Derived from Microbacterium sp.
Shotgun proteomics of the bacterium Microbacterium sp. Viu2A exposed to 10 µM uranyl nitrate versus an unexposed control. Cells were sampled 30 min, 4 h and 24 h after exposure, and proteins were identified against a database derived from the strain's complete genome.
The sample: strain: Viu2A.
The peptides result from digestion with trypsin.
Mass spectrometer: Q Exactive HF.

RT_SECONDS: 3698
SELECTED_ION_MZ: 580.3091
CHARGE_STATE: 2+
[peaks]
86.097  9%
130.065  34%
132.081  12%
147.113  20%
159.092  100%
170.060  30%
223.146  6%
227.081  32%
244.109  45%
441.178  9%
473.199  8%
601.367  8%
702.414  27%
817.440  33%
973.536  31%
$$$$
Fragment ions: 147.11 y(1), 601.37 y(6), 702.41 y(7), 817.44 y(8), 973.54 y(10), 244.11 b(2), 159.09 immonium W
Top candidate: WGVDTANAVVK
ID confidence: 0.99
Other contenders: none
Chemical formula: C52H82N14O16
Theoretical neutral mass: 1158.6033 Da
Matched intensity: 66%
Bonds covered: 6 of 10
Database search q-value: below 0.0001
Stretches of unproven order: A6-V10